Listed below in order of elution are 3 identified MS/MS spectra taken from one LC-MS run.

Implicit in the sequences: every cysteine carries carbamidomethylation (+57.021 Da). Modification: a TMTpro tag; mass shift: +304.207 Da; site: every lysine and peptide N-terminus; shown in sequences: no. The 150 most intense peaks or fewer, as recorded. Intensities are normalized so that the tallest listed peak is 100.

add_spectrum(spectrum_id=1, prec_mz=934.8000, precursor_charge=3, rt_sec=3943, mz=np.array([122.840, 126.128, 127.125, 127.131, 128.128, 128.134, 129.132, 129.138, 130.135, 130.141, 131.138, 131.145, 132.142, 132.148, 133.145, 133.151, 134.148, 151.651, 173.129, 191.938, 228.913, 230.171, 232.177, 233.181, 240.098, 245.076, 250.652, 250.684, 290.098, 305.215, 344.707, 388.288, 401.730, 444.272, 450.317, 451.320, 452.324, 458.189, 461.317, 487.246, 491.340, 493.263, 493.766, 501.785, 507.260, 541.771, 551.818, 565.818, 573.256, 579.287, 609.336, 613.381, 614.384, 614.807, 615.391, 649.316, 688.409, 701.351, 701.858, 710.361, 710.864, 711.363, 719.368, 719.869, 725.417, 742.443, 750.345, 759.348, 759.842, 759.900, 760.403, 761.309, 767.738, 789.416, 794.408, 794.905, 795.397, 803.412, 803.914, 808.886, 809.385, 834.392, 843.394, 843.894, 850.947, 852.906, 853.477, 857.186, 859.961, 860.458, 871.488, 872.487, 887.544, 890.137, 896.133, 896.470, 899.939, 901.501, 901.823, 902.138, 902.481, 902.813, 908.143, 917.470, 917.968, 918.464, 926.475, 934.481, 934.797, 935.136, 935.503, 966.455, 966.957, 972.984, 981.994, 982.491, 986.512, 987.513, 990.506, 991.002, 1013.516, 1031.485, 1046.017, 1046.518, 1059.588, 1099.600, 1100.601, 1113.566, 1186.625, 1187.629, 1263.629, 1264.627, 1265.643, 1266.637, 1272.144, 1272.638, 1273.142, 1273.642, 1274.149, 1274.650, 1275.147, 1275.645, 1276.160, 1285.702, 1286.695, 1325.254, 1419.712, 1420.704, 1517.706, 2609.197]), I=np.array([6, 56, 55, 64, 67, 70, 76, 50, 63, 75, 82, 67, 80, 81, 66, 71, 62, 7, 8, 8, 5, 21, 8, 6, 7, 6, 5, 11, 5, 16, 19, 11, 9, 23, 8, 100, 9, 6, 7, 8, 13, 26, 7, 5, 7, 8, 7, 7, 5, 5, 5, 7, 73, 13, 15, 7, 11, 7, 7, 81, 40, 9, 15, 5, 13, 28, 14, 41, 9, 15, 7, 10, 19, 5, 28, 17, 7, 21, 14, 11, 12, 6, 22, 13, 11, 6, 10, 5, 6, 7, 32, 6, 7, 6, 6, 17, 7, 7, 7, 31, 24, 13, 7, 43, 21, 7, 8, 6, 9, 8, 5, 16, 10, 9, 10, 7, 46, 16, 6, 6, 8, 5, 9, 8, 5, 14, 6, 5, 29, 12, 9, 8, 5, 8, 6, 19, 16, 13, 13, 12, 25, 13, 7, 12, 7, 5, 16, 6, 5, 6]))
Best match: RTGS[Phospho]NISGASSDVSLDEQYK, 85%; alternatively RT[Phospho]GSNISGASSDVSLDEQYK, 10%
The fragments leave the site open.
Modified residues: phosphorylation on S4; Mass error: +1.9 ppm; Backbone bonds with an ion: 12 of 19; Species: Mus musculus
Peak labels (first sequence): 126.128 reporter ion, 127.125 reporter ion, 127.131 reporter ion, 128.128 reporter ion, 128.134 reporter ion, 129.132 reporter ion, 129.138 reporter ion, 130.135 reporter ion, 130.141 reporter ion, 131.138 reporter ion, 131.145 reporter ion, 132.142 reporter ion, 132.148 reporter ion, 133.145 reporter ion, 133.151 reporter ion, 134.148 reporter ion, 245.076 int(DE), 290.098 int(SSD), 305.215 whole tag, 344.707 b4-98^2, 401.730 b5-98^2, 451.320 y1, 452.324 y1 iso1, 461.317 b1, 501.785 b7-98^2, 507.260 b6^2, 541.771 b7-18^2, 565.818 b9-98^2, 579.287 b8^2, 609.336 b10-98^2, 614.384 y2, 614.807 b9^2, 615.391 y2 iso1, 649.316 b10-18^2, 688.409 b4-98, 710.361 b12-98^2, 710.864 b12-98^2 iso1, 711.363 b12-98^2 iso2, 725.417 y3-17, 742.443 y3, 750.345 b12-18^2, 759.348 b12^2, 759.900 b13-98^2, 760.403 b13-98^2 iso1, 803.412 b14-98^2, 803.914 b14-98^2 iso1, 808.886 b13^2, 809.385 b13^2 iso1, 843.394 b14-18^2, 843.894 b14-18^2 iso1, 853.477 y4-18, 859.961 b15-98^2, 860.458 b15-98^2 iso1, 871.488 y4, 872.487 y4 iso1, 899.939 b15-18^2, 902.138 parent-98^3, 917.470 b16-98^2, 917.968 b16-98^2 iso1, 918.464 b16-98^2 iso2, 934.797 parent^3, 935.136 parent^3 iso1, 966.455 b16^2, 966.957 b16^2 iso1, 981.994 b17-98^2, 982.491 b17-98^2 iso1, 986.512 y5, 987.513 y5 iso1, 1013.516 b6, 1046.017 b18-98^2, 1046.518 b18-98^2 iso1, 1059.588 b8-98, 1099.600 y6, 1100.601 y6 iso1, 1186.625 y7, 1187.629 y7 iso1, 1285.702 y8, 1286.695 y8 iso1, 1419.712 b12-98, 1420.704 b12-98 iso1, 1517.706 b12

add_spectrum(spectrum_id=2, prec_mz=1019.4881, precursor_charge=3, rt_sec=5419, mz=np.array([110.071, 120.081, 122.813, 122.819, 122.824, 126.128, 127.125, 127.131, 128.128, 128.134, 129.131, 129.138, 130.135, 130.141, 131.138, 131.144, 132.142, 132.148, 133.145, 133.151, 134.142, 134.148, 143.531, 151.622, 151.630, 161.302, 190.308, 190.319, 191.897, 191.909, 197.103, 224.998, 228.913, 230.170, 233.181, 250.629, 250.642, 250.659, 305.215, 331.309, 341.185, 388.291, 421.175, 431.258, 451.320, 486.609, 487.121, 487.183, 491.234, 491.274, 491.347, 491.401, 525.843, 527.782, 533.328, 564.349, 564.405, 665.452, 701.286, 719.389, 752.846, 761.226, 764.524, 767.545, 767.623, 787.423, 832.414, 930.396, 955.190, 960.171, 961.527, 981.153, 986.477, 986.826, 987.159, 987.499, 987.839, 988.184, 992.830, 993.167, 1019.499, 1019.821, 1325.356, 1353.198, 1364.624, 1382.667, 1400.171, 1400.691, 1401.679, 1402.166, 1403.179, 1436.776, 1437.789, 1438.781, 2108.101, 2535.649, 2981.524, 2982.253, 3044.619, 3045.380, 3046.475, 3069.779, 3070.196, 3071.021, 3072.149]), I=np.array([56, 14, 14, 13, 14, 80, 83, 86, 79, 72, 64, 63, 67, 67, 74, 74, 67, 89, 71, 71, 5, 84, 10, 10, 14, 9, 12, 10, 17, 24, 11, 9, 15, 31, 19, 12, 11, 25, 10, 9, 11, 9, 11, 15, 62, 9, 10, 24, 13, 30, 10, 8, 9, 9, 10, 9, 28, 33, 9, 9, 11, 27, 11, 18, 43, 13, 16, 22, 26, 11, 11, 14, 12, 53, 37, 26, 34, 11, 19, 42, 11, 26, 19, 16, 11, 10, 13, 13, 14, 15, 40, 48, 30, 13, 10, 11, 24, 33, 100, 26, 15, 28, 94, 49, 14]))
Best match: GS[Phospho]GDSAAFTSMSHPEESTEVTLK, 85%; alternatively GSGDS[Phospho]AAFTSMSHPEESTEVTLK, 5%
The fragments leave the site open.
Modified residues: phosphorylation on S2; Mass error: +2.7 ppm; Backbone bonds with an ion: 8 of 22; Species: Mus musculus
Peak labels (first sequence): 110.071 immonium H, 120.081 immonium F, 126.128 reporter ion, 127.125 reporter ion, 127.131 reporter ion, 128.128 reporter ion, 128.134 reporter ion, 129.131 reporter ion, 129.138 reporter ion, 130.135 reporter ion, 130.141 reporter ion, 131.138 reporter ion, 131.144 reporter ion, 132.142 reporter ion, 132.148 reporter ion, 133.145 reporter ion, 133.151 reporter ion, 134.142 reporter ion, 134.148 reporter ion, 305.215 whole tag, 431.258 b2-98, 451.320 y1, 564.405 y2, 665.452 y3, 701.286 b4, 764.524 y4, 787.423 y11^2, 832.414 b7-98, 930.396 b7, 986.826 parent-98^3, 987.159 parent-98^3 iso1, 987.499 parent-98^3 iso2, 987.839 parent-98^3 iso3, 1436.776 y10, 1437.789 y10 iso1, 1438.781 y10 iso2

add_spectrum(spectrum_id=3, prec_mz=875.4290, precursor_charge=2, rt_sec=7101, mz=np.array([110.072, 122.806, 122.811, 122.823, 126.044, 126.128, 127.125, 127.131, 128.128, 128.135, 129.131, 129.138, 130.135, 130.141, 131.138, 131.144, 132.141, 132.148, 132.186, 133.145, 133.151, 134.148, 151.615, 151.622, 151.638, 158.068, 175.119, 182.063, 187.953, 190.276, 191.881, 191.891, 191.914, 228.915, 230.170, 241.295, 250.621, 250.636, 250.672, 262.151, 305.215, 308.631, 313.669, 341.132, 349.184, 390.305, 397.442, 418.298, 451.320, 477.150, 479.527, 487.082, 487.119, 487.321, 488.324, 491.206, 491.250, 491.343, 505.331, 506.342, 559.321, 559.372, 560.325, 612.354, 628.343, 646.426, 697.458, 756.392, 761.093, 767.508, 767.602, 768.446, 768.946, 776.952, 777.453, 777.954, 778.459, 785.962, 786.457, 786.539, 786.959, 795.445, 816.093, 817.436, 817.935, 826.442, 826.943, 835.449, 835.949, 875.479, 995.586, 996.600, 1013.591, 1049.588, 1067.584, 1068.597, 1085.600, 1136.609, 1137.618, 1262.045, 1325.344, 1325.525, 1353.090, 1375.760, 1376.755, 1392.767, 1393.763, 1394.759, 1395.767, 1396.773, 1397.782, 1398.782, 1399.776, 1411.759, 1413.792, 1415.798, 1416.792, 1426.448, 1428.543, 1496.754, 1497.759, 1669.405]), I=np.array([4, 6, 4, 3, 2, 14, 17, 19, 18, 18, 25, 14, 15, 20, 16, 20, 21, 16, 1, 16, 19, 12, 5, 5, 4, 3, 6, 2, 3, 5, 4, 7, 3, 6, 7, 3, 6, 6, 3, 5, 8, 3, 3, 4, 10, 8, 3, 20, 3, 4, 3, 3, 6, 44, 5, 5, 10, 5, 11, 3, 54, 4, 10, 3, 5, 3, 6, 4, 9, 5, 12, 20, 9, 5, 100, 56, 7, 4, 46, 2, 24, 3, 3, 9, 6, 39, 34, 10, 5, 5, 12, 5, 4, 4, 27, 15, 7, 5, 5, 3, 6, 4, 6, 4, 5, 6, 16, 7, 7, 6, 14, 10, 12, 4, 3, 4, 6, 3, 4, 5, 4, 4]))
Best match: LS[Phospho]PLTQS[Phospho]PLSSR, 98%
Modified residues: phosphorylation on S2 and phosphorylation on S7; Mass error: -0.1 ppm; Backbone bonds with an ion: 5 of 11; Species: Mus musculus
Peak labels: 126.128 reporter ion, 127.125 reporter ion, 127.131 reporter ion, 128.128 reporter ion, 128.135 reporter ion, 129.131 reporter ion, 129.138 reporter ion, 130.135 reporter ion, 130.141 reporter ion, 131.138 reporter ion, 131.144 reporter ion, 132.141 reporter ion, 132.148 reporter ion, 133.145 reporter ion, 133.151 reporter ion, 134.148 reporter ion, 175.119 y1, 262.151 y2, 305.215 whole tag, 349.184 y3, 390.305 a1, 418.298 b1, 487.321 b2-98, 488.324 b2-98 iso1, 559.321 y5, 560.325 y5 iso1, 628.343 y6-98, 697.458 b4-98, 826.442 parent-98^2, 826.943 parent-98^2 iso1, 1067.584 y10-98

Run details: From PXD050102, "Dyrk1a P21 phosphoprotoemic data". The material is from Mus musculus. Sample conditions: material: whole brain; time: postnatal day 21; extract: phosphopeptide immunoaffinity enrichment. For digestion, trypsin was used. How were the spectra acquired? On Orbitrap Fusion, using HCD.